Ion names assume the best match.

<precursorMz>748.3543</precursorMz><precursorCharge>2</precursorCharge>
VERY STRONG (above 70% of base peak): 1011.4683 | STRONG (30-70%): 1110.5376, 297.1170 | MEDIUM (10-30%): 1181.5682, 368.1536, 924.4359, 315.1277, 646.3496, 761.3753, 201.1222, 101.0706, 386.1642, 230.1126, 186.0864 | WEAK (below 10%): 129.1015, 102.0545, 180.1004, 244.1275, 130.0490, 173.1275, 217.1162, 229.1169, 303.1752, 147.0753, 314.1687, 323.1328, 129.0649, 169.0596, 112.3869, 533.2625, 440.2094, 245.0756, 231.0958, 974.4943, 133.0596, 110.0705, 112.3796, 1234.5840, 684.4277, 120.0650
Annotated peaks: 303.1752 y3 +GAR, 533.2625 y5 +TE, 646.3496 y6 +L, 761.3753 y7 +D, 924.4359 y8 +Y, 1011.4683 y9 +S, 1110.5376 y10 +V, 1181.5682 y11 +A, 315.1277 b3 +EGQ, 386.1642 b4 +A, 169.0596 b2-H2O, 297.1170 b3-H2O, 368.1536 b4-H2O, 102.0545 a1, 129.0649 internal GA, 186.0864 internal GQ, 201.1222 internal DL-CO, 229.1169 internal DL, 231.0958 internal TE, 101.0706 Imm-Q
Likeliest peptide: EGQAVSYDLTEGAR (near certain)
Modifications: none | Formula: C62H98N18O25 | Mass error: -0.7 ppm | Backbone bonds with an ion: 8 of 13 | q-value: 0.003 | Neutral mass: 1494.694 Da | Specificity: one end was not made by the enzyme

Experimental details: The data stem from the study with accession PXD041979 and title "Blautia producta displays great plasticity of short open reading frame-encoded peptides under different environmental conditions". The material is from Blautia producta ATCC 27340 = DSM 2950. Sample conditions: strain: DSM 2950; genome: CP039126; material: cells; time: exponential phase; medium: YCFA; extract: low-molecular-weight fraction, basic depletion (ACN/TEAB). Enzymatic digestion was performed using trypsin. Frag. method: HCD.